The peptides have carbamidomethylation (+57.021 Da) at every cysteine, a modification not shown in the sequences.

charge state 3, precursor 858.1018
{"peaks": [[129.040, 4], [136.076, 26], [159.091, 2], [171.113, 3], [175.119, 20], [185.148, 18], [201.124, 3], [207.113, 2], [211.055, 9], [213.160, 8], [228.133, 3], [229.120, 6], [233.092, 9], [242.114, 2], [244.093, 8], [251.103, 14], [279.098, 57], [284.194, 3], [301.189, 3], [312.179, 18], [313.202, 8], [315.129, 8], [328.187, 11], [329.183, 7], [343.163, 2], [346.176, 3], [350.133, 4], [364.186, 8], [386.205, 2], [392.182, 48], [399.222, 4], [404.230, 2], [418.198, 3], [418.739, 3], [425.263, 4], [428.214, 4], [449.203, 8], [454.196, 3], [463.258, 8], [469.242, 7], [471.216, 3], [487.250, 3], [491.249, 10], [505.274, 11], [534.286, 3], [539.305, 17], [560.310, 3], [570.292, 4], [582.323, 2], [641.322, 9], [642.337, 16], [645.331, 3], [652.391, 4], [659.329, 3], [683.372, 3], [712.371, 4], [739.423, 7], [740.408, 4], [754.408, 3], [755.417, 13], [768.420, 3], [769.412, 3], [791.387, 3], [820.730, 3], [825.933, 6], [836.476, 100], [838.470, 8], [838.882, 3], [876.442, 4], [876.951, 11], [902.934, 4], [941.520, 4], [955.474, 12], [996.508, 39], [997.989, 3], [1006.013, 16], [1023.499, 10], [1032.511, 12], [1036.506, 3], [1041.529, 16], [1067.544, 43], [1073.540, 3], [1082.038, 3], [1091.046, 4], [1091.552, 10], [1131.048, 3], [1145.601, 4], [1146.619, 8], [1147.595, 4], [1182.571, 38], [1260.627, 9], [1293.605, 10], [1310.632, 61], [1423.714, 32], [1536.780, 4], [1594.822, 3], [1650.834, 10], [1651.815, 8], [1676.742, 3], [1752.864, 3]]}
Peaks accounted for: 175.119 y1, 312.179 y2, 425.263 y3, 539.305 y4, 652.391 y5, 739.423 y6, 836.476 y7, 418.739 y7++, 996.508 y8, 1067.544 y9, 1182.571 y10, 1310.632 y11, 1423.714 y12, 712.371 y12++, 1536.780 y13, 1650.834 y15, 825.933 y15++, 876.442 y16++, 955.474 y18++, 1006.013 y19++, 1041.529 y20++, 1091.046 y21++, 1147.595 y22++, 279.098 b2, 392.182 b3, 491.249 b4, 1036.506 b11, 1293.605 y11-NH3, 1032.511 y20-H2O++, 1082.038 y21-H2O++, 645.331 b6-H2O, 251.103 a2, 364.186 a3, 463.258 a4, 171.113 internal VA, 201.124 internal SL, 213.160 internal IV, 228.133 internal LN, 229.120 internal DI, 244.093 internal QD, 315.129 internal QDA, 328.187 internal DIV, 329.183 internal VATG, 399.222 internal DIVA, 136.076 imm. Y
Proposed peptides: {"YDIVATGTTGGLIQDACPSLNIHR": "99%"}
Calculated monoisotopic mass: 2571.2751 Da | Explained intensity: 72% | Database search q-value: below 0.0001 | From protein: Methylglyoxal synthase (mgsA, P0CB36) | Location: 33-56 | Protein's organism: Brucella abortus | Residues whose order the peaks leave open: Y1-D2, G7-T8
Likely co-fragmented peptide: LAQDVGAIKDDWNGFSVLHTAASR, charge 3, m/z 857.77; its peaks: 404.230 y4, 428.214 b4, 505.274 y5, 642.337 y6, 755.417 y7, 941.520 y9, 1145.601 y11

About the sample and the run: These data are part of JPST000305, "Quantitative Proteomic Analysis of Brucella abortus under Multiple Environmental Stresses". Source organism: Brucella abortus. Experimental condition: strain: 104-M; material: cells. Enzyme used for proteolysis: trypsin. For these measurements the instrument was Q Exactive.